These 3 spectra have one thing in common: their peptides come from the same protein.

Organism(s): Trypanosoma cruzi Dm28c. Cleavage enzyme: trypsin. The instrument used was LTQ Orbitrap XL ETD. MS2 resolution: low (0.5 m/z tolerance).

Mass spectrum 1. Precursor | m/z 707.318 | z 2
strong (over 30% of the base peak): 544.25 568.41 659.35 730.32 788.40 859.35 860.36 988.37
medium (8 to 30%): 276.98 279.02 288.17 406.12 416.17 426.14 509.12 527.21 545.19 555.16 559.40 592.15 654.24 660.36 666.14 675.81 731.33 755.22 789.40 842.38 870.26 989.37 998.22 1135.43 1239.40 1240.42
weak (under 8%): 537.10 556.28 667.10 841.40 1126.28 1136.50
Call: YDFEEADQQIR [99%]
Fragment annotation: b_2 (279.02) | y_2 (288.17) | y_3 (416.17) | b_3 (426.14) | y_4-17 or a_4 (527.21) | b_4-18 (537.10) | y_4 (544.25) | y_4 M+1 (545.19) | b_4 (555.16) | b_4 M+1 (556.28) | y_9-18^2 (559.40) | y_9^2 (568.41) | y_5 (659.35) | y_5 M+1 (660.36) | b_5-18 (666.14) | y_6 (730.32) | y_6 M+1 (731.33) | b_6 (755.22) | y_7-18 (841.40) | y_7-17 (842.38) | y_7 (859.35) | y_7 M+1 (860.36) | b_7 (870.26) | y_8 (988.37) | y_8 M+1 (989.37) | b_8 (998.22) | b_9 (1126.28) | y_9 (1135.43) | y_9 M+1 (1136.50) | b_10 (1239.40) | b_10 M+1 (1240.42)

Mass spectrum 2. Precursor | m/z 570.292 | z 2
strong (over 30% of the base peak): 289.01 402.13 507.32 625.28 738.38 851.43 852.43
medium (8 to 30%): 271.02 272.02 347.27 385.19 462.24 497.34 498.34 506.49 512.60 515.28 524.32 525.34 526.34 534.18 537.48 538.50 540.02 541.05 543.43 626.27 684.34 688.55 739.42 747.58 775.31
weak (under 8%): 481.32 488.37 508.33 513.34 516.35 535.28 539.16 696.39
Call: C(cam)QLIYDVTK [99%]
Fragment annotation: b_2-18 (271.02) | b_2-17 (272.02) | b_2 (289.01) | y_3 (347.27) | b_3-17 (385.19) | b_3 (402.13) | y_4 (462.24) | y_8-18^2 (481.32) | b_4 (515.28) | b_4 M+1 (516.35) | y_5 (625.28) | y_5 M+1 (626.27) | y_6 (738.38) | y_6 M+1 (739.42) | b_6-18 (775.31) | y_7 (851.43) | y_7 M+1 (852.43)

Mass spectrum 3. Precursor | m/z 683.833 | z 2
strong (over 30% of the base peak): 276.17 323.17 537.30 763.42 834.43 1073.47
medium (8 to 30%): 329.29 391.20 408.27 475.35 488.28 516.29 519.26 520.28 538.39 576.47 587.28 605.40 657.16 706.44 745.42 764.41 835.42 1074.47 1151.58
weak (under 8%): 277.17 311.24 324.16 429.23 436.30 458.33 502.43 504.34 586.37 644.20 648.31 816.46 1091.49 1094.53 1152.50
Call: QSGPYAGTTIDTR [99%]
Fragment annotation: y_2 (276.17) | y_3 (391.20) | y_4 (504.34) | b_5-17 (516.29) | y_11^2 (576.47) | b_6-18 (586.37) | b_6-17 or y_5-18 (587.28) | y_5 (605.40) | b_7-17 (644.20) | y_6 (706.44) | y_7-18 or b_8-17 (745.42) | y_7 (763.42) | y_7 M+1 (764.41) | y_8-18 (816.46) | y_8 (834.43) | y_8 M+1 (835.42) | b_11-18 (1073.47) | b_11 (1091.49) | y_10 (1094.53) | y_11 (1151.58) | y_11 M+1 (1152.50)

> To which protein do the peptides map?
Prostaglandin F2alpha synthase (TCDM_00059, V5BT91).

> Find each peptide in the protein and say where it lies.
QSGPYAGTTIDTR (214-226), CQLIYDVTK (227-235), YDFEEADQQIR (316-326).

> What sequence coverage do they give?
Of the 379 residues in the protein, the peptides cover 33, or 9%.